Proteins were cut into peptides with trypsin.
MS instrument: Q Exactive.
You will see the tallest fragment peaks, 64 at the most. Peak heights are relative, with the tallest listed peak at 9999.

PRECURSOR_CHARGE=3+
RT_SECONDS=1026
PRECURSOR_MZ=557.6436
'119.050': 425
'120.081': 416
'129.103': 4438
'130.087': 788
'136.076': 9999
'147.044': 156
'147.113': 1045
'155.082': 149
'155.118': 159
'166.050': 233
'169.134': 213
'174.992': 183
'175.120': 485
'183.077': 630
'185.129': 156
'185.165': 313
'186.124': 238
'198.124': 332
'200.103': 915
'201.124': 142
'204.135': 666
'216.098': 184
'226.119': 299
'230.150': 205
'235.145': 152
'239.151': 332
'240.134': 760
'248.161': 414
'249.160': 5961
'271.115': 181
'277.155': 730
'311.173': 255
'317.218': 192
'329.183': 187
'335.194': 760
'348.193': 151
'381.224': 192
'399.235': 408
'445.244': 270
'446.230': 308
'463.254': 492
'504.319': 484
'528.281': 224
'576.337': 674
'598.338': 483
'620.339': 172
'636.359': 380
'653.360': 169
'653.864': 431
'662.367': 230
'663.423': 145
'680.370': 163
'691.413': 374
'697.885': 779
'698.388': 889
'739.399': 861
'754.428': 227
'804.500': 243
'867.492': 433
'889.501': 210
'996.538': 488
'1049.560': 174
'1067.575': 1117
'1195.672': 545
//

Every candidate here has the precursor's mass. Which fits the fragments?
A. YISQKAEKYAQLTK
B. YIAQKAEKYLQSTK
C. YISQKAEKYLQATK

B fits best.

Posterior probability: 0.99
Interpreted peaks:
mz,ion
129.103,y1-H2O
130.087,y1-NH3
136.076,Imm-Y
147.113,y1
185.129,internal-IA
200.103,internal-AQ
216.098,internal-QS
230.150,y2-H2O
248.161,y2
249.160,a2
277.155,b2
311.173,internal-KAE-H2O
329.183,internal-KAE
335.194,y3
348.193,b3
399.235,internal-AQKA
445.244,y4-H2O
446.230,y4-NH3
463.254,y4
576.337,y5
598.338,y10(2+)
653.360,y11-H2O(2+)
662.367,y11(2+)
697.885,y12(2+)
698.388,y12(2+) M+1
739.399,y6
754.428,y13(2+)
867.492,y7
996.538,y8
1049.560,y9-H2O
1067.575,y9
1195.672,y10